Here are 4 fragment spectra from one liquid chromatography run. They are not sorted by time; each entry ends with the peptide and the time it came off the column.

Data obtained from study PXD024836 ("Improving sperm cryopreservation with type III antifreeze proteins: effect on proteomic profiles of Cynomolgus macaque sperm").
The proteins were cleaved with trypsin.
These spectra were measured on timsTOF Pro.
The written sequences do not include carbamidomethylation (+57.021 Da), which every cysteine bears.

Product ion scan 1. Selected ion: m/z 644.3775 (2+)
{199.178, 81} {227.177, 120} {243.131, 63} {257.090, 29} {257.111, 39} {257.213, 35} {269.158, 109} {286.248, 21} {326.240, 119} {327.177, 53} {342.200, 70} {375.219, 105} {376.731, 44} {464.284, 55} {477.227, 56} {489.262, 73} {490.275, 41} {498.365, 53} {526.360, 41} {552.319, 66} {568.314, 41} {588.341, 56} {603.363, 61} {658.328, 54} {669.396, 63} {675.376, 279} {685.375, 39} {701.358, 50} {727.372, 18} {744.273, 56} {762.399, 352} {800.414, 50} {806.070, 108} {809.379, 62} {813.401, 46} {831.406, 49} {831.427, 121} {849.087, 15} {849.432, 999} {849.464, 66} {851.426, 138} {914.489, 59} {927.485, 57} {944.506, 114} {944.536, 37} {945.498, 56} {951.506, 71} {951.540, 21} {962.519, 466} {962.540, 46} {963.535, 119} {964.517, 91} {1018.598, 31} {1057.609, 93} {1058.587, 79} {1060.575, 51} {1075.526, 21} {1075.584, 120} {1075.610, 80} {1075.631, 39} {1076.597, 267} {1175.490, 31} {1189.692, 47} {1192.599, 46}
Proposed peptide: VLLLSSSVNSLR
Reliability: confident, 99%
Runners-up: n/a
Peak identities:
b3	326.24
a5	498.37
b5	526.36
y5	588.34
y6	675.38
y7	762.40
y8-H2O	831.43
y8	849.43
y9-H2O	944.51
y9-NH3	945.50
y9	962.52
y10-H2O	1057.61
y10-NH3	1058.59
y10	1075.61
tR = 44.1 min

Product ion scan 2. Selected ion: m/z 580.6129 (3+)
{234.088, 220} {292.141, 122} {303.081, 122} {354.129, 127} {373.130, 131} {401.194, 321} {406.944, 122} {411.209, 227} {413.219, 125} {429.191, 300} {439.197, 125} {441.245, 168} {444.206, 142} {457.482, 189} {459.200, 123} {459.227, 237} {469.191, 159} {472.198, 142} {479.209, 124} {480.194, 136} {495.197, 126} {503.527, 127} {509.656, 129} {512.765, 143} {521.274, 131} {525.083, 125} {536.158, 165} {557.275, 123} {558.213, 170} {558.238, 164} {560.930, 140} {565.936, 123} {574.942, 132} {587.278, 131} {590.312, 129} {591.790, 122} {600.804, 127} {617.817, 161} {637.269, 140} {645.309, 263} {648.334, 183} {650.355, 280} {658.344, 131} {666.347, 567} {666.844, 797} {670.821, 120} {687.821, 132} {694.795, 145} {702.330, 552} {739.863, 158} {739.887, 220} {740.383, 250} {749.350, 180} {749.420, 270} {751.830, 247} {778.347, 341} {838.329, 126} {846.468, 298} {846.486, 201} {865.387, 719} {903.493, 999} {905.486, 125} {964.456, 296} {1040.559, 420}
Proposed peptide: CTFPGHHGPVYALQR
Reliability: confident, 99%
Runners-up: n/a
Peak identities:
a2	234.09
precursor-NH3^3	574.94
y11^2	617.82
y5	650.36
y12^2	666.35
y12^2 iso1	666.84
y13^2	739.89
y13^2 iso1	740.38
y6	749.42
y7	846.49
y8	903.49
y9	1040.56
tR = 24.2 min

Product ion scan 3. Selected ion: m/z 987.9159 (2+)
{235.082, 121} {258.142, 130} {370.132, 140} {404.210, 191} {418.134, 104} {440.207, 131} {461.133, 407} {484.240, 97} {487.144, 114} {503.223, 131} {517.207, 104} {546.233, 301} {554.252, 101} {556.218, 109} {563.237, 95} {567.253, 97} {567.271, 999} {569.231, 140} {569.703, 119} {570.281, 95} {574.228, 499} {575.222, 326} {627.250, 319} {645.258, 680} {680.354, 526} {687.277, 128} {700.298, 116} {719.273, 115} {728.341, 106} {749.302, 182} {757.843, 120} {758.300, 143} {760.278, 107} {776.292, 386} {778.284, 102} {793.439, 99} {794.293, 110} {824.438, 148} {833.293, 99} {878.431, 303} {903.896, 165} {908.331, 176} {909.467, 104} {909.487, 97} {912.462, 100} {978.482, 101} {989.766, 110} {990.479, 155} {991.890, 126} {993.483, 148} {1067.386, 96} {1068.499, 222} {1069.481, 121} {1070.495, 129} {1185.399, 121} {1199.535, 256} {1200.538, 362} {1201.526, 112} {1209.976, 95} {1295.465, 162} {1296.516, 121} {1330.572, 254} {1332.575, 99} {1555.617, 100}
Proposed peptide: GGGCELAMMCDIIYAGEK
Reliability: confident, 99%
Runners-up: n/a
Peak identities:
y2-H2O	258.14
y4	404.21
b5	461.13
b6-H2O	556.22
y5	567.27
b6	574.23
b7-H2O	627.25
b7	645.26
y6	680.35
y13^2	757.84
b8-H2O	758.30
b8	776.29
y7	793.44
b10	1067.39
y9	1068.50
y10	1199.54
y10 iso1	1200.54
b12	1295.47
y11	1330.57
tR = 65.3 min

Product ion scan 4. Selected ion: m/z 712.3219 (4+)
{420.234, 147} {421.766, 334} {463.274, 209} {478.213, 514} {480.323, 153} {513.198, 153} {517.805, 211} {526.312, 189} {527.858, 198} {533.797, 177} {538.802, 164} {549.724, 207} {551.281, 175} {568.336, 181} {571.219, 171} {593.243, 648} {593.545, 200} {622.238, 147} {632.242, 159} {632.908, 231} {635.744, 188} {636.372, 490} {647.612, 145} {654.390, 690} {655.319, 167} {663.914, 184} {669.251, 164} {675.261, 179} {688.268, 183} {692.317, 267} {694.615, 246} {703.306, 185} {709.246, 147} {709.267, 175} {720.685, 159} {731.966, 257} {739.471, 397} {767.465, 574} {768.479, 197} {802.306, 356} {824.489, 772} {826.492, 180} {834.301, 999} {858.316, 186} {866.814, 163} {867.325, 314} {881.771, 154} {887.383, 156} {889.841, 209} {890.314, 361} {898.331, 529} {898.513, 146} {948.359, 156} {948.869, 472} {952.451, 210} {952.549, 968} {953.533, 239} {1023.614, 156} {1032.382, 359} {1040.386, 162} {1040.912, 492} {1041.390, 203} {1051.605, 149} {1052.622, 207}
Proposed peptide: IRPISSIGQVQSYM(+15.99)EHHCNN(+0.98)STDR
Reliability: probable, 95%
Runners-up: n/a
Peak identities:
y4	478.21
b4	480.32
b10-NH3^2	517.81
b10^2	526.31
y9^2	571.22
y5	593.24
y15^3	632.24
y10^2	635.74
b6-H2O	636.37
b6	654.39
y11^2	709.27
a7	739.47
b7	767.47
y13-CH4SO^2	802.31
b8	824.49
y13^2	834.30
y7	867.33
y14^2	898.33
b9	952.55
a10	1023.61
y17^2	1040.39
b10	1051.61
tR = 19.8 min